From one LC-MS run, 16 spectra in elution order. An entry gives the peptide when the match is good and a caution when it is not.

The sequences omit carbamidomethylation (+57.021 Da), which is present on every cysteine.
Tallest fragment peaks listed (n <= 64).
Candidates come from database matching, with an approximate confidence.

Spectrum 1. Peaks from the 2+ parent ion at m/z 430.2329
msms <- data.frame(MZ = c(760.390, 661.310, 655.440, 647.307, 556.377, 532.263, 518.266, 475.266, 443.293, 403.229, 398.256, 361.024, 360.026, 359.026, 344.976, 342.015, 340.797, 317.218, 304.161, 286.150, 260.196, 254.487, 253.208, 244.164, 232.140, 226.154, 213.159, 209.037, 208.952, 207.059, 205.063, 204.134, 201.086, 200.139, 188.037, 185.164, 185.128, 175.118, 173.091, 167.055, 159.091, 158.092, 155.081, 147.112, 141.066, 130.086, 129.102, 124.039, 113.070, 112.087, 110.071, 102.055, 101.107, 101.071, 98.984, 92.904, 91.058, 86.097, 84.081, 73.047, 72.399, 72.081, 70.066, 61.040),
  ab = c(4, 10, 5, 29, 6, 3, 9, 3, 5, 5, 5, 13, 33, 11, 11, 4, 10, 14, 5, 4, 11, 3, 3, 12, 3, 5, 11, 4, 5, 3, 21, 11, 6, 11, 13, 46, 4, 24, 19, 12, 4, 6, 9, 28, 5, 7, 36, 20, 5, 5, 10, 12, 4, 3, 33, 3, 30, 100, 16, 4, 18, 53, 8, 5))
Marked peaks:
mz,ion
175.118,y1
518.266,y4
647.307,y5
760.390,y6
213.159,b2
158.092,y1-NH3
286.150,y2-NH3
185.164,a2
72.081,imm(V)
86.097,imm(L/I)
101.071,imm(Q)
102.055,imm(E)
112.087,imm(R-NH3)
Top hit: VIENTQR (prob. 65%); or none of these (prob. 35%)

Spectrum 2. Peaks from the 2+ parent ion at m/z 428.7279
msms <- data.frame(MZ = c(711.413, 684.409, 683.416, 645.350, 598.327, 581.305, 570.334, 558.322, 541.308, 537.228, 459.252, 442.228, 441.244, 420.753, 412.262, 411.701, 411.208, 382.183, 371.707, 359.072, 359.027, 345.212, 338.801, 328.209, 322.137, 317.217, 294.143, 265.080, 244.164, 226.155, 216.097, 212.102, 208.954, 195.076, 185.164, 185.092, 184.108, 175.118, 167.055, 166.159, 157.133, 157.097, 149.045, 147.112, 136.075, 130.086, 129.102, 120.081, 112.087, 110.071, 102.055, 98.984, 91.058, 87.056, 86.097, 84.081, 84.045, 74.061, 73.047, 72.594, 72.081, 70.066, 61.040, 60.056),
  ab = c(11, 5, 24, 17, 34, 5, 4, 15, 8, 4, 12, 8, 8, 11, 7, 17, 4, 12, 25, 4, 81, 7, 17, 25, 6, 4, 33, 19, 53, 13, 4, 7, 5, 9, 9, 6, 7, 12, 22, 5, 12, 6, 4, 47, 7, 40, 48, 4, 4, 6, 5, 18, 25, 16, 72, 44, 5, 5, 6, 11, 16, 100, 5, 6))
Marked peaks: no assignments
Top hit: none found

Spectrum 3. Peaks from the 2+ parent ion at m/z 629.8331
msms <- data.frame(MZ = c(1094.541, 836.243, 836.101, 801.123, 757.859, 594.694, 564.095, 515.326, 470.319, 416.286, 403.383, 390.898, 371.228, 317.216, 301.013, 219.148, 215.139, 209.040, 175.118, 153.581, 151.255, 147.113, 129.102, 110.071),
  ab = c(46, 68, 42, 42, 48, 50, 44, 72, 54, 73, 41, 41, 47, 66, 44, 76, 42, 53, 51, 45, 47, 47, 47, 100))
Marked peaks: no assignments
Top hit: no peptide assigned

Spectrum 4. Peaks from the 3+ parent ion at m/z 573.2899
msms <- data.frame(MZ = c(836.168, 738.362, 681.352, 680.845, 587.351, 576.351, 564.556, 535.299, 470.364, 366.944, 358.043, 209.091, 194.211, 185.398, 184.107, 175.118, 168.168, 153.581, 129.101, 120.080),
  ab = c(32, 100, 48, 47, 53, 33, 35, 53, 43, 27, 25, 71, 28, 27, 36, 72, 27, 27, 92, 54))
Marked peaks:
mz,ion
175.118,y1
535.299,y5
680.845,y12^2
738.362,y13^2
120.080,imm(F)
681.352,y12^2 isotope
Top hit: NKDLRPDSQEAAAFR (prob. 90%)
Modifications: none; Elemental formula: C72H116N24O25; Bonds covered: 4 of 14

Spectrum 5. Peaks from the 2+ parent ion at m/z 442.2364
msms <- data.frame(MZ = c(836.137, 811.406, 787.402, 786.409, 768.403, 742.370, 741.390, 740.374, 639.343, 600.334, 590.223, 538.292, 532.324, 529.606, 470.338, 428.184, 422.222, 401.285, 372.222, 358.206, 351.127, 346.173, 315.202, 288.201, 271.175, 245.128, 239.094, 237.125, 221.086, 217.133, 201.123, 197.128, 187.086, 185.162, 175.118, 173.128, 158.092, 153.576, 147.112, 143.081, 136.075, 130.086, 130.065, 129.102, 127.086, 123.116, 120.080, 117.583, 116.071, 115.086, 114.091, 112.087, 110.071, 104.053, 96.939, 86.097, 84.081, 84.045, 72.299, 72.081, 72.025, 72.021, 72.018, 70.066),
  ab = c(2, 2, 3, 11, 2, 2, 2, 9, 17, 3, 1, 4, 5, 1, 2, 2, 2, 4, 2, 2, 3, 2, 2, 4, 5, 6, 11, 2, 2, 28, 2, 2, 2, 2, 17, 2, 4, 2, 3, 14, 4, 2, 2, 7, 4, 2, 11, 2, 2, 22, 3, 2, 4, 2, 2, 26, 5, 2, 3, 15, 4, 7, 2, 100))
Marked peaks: no assignments
Top hit: unassigned

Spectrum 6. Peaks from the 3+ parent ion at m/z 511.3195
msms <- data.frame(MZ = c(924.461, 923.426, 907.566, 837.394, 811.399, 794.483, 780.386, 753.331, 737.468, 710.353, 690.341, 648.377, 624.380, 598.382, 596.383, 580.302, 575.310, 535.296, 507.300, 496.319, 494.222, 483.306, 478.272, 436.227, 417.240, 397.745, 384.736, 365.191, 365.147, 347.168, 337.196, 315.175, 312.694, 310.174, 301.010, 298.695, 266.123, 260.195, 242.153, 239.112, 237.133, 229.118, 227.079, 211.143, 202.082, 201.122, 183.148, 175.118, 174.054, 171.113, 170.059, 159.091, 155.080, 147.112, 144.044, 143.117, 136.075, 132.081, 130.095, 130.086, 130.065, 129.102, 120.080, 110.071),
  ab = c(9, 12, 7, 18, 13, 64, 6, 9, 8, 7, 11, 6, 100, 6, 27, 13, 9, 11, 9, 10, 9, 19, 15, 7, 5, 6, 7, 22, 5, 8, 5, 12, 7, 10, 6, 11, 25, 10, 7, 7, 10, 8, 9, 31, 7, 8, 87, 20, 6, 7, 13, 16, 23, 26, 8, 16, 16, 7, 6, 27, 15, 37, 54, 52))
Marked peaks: no assignments
Top hit: no confident match

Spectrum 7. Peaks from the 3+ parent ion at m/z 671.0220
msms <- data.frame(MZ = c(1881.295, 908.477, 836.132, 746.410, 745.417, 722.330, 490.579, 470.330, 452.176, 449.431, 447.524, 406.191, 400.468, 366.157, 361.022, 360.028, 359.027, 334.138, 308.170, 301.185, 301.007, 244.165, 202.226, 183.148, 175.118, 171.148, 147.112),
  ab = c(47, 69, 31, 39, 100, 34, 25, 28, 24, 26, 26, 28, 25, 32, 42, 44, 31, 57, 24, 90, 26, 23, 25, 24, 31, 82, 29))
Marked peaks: no assignments
Top hit: not identified

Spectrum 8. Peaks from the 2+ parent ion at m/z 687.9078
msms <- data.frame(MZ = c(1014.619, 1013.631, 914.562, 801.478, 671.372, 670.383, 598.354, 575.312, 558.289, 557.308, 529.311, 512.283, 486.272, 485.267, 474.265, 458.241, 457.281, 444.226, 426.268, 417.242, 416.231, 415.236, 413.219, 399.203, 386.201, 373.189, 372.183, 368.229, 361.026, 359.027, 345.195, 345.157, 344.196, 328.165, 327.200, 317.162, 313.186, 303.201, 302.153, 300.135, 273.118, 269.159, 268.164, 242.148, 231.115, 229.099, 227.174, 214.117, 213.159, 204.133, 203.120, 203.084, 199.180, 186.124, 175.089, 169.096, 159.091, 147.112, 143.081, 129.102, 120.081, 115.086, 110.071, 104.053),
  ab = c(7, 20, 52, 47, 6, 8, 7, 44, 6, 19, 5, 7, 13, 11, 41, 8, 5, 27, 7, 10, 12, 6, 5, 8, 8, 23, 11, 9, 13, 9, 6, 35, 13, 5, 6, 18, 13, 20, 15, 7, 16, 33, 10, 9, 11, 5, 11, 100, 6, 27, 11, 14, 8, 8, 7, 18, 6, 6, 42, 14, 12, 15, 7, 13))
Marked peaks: no assignments
Top hit: unknown

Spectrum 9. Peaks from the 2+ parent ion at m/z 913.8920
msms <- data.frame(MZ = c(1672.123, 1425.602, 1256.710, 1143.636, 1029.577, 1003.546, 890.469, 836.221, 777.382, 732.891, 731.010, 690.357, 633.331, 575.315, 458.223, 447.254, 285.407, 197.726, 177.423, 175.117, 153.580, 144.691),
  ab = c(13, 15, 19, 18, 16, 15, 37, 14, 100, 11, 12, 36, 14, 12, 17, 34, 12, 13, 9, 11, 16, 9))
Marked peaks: no assignments
Top hit: no reliable match

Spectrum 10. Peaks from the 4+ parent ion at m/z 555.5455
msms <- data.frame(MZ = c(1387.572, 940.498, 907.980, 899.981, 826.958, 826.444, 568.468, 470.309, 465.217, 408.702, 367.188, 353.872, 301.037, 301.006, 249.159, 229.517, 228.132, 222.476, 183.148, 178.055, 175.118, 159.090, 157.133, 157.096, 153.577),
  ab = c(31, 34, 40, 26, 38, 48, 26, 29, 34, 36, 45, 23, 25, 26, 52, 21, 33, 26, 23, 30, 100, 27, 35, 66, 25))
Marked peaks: no assignments
Top hit: none found

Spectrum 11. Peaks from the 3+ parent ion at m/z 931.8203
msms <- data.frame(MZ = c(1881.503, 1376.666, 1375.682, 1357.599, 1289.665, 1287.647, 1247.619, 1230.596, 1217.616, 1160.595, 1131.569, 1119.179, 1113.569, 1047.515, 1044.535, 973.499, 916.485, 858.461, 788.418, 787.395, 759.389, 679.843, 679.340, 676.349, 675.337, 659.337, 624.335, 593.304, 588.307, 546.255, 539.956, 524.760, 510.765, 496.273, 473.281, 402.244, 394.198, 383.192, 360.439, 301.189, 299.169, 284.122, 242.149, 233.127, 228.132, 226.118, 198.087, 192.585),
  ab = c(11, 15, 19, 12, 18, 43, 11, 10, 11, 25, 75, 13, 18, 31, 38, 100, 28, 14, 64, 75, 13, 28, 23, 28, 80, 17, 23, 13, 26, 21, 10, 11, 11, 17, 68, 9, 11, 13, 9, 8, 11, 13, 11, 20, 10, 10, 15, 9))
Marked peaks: no assignments
Top hit: no peptide assigned

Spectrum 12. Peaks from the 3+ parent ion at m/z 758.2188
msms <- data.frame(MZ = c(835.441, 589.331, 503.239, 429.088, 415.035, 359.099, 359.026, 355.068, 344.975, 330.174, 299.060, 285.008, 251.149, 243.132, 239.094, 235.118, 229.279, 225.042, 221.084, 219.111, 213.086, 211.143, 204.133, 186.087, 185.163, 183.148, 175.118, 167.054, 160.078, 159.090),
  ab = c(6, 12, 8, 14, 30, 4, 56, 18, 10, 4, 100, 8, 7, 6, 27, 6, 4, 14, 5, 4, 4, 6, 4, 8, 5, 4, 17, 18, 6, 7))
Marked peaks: no assignments
Top hit: unknown

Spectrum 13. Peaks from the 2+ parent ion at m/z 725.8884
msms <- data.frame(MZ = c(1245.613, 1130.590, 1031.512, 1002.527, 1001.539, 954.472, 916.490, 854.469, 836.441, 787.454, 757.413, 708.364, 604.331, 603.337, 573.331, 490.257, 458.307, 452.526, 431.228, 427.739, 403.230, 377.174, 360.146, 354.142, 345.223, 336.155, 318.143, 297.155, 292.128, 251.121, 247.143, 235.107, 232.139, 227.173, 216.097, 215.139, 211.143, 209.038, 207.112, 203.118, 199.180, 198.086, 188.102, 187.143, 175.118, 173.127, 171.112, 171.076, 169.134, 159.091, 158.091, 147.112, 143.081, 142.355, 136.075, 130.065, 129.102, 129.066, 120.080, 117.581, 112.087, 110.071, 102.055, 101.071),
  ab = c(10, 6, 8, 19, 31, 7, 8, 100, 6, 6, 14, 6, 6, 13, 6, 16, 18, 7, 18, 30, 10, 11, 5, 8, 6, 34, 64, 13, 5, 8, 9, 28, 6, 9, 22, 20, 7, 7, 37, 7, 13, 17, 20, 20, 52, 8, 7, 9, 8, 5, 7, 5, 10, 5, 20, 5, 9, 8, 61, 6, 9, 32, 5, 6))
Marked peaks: no assignments
Top hit: none found
A peptide near this m/z would explain some peaks: SFTIFPPSDLLGR/2 at m/z 725.39, with y1 175.118, y2 232.139, b2 235.107, b3 336.155, y3 345.223, y4 458.307, y8 854.469, y9 1001.539

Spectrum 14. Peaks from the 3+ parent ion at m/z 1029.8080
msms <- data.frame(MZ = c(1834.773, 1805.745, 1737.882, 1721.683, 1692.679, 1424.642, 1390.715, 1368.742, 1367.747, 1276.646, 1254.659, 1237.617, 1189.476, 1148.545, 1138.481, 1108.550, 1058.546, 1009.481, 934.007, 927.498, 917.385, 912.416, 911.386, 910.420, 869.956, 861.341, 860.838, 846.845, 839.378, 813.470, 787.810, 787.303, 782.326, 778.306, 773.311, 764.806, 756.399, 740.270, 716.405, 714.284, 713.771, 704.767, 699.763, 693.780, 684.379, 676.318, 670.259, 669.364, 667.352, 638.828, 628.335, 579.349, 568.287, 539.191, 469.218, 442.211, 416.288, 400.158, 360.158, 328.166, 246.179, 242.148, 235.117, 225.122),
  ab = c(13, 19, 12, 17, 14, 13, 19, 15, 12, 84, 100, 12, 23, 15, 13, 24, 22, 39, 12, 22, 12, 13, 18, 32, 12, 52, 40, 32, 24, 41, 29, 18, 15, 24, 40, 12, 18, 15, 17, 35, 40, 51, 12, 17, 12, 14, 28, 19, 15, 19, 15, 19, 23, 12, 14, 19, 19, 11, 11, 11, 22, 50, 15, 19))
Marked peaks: no assignments
Top hit: unassigned

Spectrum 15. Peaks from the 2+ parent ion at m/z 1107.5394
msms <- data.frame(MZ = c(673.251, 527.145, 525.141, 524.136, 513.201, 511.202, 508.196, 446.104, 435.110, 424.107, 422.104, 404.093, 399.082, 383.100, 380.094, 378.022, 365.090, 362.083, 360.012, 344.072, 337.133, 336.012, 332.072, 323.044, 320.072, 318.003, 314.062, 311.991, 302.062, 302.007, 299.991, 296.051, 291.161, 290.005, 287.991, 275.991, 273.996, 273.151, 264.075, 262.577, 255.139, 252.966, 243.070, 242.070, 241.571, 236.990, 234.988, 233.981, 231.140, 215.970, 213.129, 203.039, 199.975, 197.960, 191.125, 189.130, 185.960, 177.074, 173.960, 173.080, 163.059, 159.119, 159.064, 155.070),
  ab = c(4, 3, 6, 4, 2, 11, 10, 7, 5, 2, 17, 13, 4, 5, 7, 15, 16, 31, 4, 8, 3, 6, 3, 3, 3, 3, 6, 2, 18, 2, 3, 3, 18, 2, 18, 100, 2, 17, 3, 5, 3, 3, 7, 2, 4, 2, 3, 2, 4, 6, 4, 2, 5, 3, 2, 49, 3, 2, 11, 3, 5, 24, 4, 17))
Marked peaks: no assignments
Top hit: no reliable match

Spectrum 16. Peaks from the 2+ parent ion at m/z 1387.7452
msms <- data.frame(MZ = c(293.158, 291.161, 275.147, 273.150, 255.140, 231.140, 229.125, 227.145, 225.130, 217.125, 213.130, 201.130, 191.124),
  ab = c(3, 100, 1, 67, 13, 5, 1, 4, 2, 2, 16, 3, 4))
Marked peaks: no assignments
Top hit: no peptide assigned

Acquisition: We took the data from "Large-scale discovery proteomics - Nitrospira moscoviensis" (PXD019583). In terms of species, the sample is from Nitrospira moscoviensis. Sample details: run type: fraction series; strain: M-1; genome: NZ_CP011801.1; material: cells; medium: NOB mineral salts medium with nitrite; setting: membrane bioreactor, steady state; extract: soluble protein fraction, high pH reversed-phase fractionated; fraction: high pH fraction 8. Digest: trypsin. Which instrument? Q Exactive.